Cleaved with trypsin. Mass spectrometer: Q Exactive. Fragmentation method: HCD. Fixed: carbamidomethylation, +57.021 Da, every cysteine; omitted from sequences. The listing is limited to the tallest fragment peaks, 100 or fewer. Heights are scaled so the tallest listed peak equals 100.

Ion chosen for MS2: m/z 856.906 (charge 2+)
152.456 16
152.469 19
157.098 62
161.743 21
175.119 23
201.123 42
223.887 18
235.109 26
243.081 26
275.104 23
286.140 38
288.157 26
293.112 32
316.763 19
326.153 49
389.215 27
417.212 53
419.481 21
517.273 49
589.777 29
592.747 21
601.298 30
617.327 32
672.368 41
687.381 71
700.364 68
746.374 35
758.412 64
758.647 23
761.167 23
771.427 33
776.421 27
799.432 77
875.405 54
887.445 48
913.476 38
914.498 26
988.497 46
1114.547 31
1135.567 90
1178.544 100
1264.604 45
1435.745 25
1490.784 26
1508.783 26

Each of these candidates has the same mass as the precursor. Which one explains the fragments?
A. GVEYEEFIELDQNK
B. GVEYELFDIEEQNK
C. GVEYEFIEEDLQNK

Final answer: C, GVEYEFIEEDLQNK.

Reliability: 99%
Assigned peaks: 1135.567: y(9)+, 157.098: b(2)+, 875.405: y(7)+, 988.497: y(8)+, 1264.604: y(10)+, 286.140: b(3)+, 746.374: y(6)+, 617.327: y(5)+, 389.215: y(3)+